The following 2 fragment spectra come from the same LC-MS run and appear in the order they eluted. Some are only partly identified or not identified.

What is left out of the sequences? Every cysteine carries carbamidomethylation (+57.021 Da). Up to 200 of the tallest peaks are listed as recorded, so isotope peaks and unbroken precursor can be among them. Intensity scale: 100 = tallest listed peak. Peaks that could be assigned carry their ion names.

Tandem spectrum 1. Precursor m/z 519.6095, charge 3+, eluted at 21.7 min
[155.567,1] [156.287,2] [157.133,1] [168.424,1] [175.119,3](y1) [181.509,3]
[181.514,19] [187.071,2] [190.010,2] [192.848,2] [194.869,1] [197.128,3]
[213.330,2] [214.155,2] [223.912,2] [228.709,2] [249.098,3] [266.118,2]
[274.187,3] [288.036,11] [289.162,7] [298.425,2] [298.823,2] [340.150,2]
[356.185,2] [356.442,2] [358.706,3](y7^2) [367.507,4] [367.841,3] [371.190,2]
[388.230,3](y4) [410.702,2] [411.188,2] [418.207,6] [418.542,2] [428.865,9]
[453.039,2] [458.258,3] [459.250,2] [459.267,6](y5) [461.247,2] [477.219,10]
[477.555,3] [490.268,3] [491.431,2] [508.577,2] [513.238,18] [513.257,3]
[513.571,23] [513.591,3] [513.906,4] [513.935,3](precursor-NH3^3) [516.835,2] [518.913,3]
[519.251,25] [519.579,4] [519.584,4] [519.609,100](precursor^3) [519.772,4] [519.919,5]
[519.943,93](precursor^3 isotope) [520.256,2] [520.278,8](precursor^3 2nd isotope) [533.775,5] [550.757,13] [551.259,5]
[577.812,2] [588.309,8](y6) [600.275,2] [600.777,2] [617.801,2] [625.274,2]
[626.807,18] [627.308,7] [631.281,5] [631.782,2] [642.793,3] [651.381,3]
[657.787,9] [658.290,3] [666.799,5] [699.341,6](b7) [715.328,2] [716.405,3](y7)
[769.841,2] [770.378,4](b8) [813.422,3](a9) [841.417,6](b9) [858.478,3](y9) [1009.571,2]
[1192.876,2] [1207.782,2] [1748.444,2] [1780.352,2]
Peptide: RAAEAAEAAKEAAAAR, 90%

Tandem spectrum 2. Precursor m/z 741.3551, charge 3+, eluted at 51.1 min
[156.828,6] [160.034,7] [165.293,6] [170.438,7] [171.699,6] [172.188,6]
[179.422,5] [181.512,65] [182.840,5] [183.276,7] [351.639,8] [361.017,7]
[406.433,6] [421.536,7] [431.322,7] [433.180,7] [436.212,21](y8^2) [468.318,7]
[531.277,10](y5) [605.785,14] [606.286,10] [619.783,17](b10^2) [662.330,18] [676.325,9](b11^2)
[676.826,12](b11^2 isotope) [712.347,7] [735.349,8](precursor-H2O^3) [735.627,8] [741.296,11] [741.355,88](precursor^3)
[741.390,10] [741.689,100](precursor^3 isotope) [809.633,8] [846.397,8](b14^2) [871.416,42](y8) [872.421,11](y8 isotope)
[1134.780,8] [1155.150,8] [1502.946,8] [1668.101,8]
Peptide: KALWDEHGDWLPNEPESAK, 60%; else something else, 40%

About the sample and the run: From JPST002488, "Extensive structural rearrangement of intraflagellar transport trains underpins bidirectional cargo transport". Material from Chlamydomonas reinhardtii was analysed. Deciliated cilia cross-linked in situ with 1 mM DSSO, acetone precipitated, reduced, alkylated, digested with trypsin/LysC, C18 desalted, fractionated by Superdex 30 size exclusion chromatography; Orbitrap Eclipse LC-MS with FAIMS at several compensation voltages. Recorded for this sample: strain: CC-4422 (dhc1b-3, mt+); genotype: dhc1b-3 temperature-sensitive dynein-2 heavy chain mutant; material: cilia; treatment: 34 °C for 10 hours, in situ DSSO cross-linking; medium: Tris-acetate-phosphate (TAP); extract: DSSO cross-linked peptides, size exclusion chromatography fraction; fraction: SEC B12. Proteolysis: trypsin. Instrument for these spectra: Orbitrap Eclipse.